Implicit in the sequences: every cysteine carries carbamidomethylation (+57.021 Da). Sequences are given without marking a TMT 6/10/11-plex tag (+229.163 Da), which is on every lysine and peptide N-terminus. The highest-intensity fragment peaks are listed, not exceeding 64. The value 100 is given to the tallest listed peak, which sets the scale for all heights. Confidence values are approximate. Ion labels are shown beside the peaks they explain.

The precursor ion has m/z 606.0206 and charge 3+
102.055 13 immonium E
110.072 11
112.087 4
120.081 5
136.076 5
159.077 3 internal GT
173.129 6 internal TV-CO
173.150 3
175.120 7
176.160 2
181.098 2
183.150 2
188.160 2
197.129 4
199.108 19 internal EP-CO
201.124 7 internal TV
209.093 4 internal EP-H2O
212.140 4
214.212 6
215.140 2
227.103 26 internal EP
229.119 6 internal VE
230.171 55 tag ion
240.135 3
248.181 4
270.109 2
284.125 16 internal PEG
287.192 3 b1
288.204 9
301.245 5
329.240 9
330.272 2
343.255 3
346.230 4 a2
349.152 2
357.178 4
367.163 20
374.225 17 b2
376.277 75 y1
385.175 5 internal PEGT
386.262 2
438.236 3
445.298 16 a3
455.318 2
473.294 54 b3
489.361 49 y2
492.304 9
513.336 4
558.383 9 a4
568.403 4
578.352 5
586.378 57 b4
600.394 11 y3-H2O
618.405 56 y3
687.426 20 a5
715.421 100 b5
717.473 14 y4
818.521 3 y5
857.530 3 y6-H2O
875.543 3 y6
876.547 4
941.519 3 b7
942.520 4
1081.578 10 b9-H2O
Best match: GSVLEPEGTVEIK
Estimated confidence: firm
Close rivals: n/a
Mods: only the fixed ones | Calculated monoisotopic mass: 1815.0395 Da | Mass error: +0.2 ppm | Share of listed intensity explained: 81% | Backbone bonds with an ion: 11 of 12 | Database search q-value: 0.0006 | Protein match: Acetyl-CoA carboxylase 1 (ACACA, Q13085) | Protein's organism: Homo sapiens | Observed mass: 1815.040 Da | Residues the ladder does not order: P6-E7

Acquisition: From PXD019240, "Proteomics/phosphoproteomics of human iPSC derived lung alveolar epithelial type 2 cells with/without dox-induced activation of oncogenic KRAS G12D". The sample was taken from Homo sapiens. Conditions of this sample: strain: iPSC line with NKX2-1 GFP and SFTPC tdTomato reporters; material: iPSC-derived alveolar epithelial type 2 cells; genotype: doxycycline-inducible KRAS G12D in AAVS1; extract: whole proteome; tmt mix: doxycycline vs vehicle. Digest: trypsin. Measured on Q Exactive HF-X. Multiply charged fragments may be listed at their singly charged m/z, since the data were charge-deconvoluted.